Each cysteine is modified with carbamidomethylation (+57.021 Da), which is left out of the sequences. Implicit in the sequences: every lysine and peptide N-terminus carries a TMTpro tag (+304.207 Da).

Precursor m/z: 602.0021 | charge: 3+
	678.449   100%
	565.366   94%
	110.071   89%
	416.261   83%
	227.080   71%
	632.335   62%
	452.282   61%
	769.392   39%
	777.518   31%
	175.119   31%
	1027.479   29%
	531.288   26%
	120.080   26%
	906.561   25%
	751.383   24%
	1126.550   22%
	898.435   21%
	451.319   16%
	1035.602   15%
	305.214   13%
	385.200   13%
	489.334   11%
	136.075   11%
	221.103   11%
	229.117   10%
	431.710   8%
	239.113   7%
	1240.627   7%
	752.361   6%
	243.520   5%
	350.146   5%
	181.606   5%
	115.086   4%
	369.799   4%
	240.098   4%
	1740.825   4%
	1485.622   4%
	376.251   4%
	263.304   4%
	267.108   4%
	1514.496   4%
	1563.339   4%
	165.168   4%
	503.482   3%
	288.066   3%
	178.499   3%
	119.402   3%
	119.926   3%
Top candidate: FLLVEEHTDAGLR
Confidence in the match: almost certain, 99%
Calculated mass: 1802.9851 Da
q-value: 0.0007
Precursor neutral mass: 1802.984 Da
What each peak is: 110.071 is imm. H, 120.080 is imm. F, 175.119 is y1, 221.103 is int. HT-18, 229.117 is int. VE, 239.113 is int. HT, 267.108 is int. EH, 305.214 is tag ion, 385.200 is y7(2+), 416.261 is y4, 452.282 is b1, 531.288 is y5, 565.366 is b2, 632.335 is y6, 678.449 is b3, 751.383 is y7-18, 752.361 is y7-17, 769.392 is y7, 777.518 is b4, 898.435 is y8, 906.561 is b5, 1027.479 is y9, 1035.602 is b6, 1126.550 is y10

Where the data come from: Digestion protease: trypsin. The experiment used Orbitrap Exploris 480 as its mass spectrometer. Charge deconvolution was applied to those fragments whose charge was readable.